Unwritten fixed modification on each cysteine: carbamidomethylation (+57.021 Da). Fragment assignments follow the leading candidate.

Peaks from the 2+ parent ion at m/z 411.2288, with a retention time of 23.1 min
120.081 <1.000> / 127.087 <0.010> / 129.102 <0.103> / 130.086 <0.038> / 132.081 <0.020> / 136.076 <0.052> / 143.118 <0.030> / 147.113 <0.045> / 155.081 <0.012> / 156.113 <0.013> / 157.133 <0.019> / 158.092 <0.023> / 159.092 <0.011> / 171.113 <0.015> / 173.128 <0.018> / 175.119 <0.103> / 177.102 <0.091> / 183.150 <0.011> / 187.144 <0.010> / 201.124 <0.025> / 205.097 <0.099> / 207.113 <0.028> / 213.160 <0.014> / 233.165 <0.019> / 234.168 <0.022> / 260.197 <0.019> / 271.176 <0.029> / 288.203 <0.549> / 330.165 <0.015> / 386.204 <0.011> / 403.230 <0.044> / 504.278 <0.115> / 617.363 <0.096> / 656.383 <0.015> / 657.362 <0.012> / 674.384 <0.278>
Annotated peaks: y1 +R = 175.119, y2 +L = 288.203, y3 +D = 403.230, y4 +T = 504.278, y5 +L = 617.363, y6 +G = 674.384, b2 +FG = 205.097, y1-NH3 = 158.092, y2-NH3 = 271.176, y3-NH3 = 386.204, y6-NH3 = 657.362, a2 = 177.102, internal GL-CO = 143.118, internal GL = 171.113, internal LTD = 330.165, immonium F = 120.081
Suggested sequence: FGLTDLR
Estimated confidence: 99%
Other contenders: none
Mods: none; Formula: C37H60N10O11; Matched intensity: 83%

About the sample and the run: Enzyme used for proteolysis: trypsin. Data acquired on Q Exactive.